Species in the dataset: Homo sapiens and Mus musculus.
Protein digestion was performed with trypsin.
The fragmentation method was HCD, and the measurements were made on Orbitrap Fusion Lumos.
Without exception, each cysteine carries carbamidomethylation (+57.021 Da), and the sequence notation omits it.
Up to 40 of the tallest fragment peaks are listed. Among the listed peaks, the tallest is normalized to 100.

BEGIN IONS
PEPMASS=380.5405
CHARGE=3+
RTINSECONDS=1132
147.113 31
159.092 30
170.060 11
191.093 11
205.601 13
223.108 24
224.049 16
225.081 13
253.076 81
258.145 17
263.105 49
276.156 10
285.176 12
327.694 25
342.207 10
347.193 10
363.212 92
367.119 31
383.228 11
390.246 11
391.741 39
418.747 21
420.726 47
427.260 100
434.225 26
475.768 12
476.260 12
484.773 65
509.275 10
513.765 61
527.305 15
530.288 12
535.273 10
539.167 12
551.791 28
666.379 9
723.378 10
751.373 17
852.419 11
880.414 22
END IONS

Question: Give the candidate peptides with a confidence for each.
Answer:
#1 LSRFTTSAEK (confidence 0.99)

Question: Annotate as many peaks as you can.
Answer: y9 2+ 513.765, y1 147.113, y4 434.225, y2-H2O 258.145, y5 535.273, y2 276.156, y3 347.193

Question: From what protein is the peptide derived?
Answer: Tubulin polyglutamylase TTLL5 (TTLL5, Q6EMB2, Homo sapiens), residues 866 to 875.

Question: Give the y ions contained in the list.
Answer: y1, y2, y3, y4, y5 and y9.